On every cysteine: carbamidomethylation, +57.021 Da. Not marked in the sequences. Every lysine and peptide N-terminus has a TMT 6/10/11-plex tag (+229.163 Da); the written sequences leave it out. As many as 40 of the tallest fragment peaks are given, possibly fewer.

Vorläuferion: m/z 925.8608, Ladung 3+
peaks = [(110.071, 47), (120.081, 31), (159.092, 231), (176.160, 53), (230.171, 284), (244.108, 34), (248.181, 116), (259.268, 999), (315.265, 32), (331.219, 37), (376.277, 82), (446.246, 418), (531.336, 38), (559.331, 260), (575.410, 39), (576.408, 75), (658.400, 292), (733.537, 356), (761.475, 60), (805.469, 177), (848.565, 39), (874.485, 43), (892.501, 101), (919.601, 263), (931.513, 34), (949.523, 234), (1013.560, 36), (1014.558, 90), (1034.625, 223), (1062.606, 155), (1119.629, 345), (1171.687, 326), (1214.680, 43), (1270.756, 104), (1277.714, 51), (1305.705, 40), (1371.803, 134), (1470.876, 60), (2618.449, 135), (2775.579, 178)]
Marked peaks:
mz,ion
376.277,y1 +K
733.537,y2 +K
848.565,y3 +D
919.601,y4 +A
1034.625,y5 +D
1171.687,y6 +H
1270.756,y7 +V
1371.803,y8 +T
1470.876,y9 +V
331.219,b1 +T
446.246,b2 +D
559.331,b3 +I
658.400,b4 +V
805.469,b5 +F
892.501,b6 +S
949.523,b7 +G
1062.606,b8 +L
1119.629,b9 +G
1305.705,b10 +W
1214.680,y18-NH3++
874.485,b6-H2O
931.513,b7-H2O
531.336,a3
1277.714,a10
2775.579,p
244.108,int(GW)
110.071,imm H
120.081,imm F
159.092,imm W
230.171,whole tag
Possible peptides:
1. TDIVFSGLGWVTVHDADKK | near certain, 99%
Modifications: only the fixed ones | Molecular formula: C119[13C]12H206N27[15N]3O35 | Monoisotopic mass: 2774.5576 Da | Matched intensity: 74% | Observed mass: 2774.561 Da

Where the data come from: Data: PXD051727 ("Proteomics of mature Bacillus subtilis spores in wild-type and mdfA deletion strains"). The sample was prepared from Bacillus subtilis PY79. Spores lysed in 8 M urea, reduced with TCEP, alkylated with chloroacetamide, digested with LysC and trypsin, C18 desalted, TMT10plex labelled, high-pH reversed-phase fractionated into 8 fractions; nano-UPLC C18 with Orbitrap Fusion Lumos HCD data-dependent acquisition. Experimental condition: strain: PY79; material: mature spores; extract: high pH reversed-phase peptide fraction; fraction: 7. Enzyme: trypsin.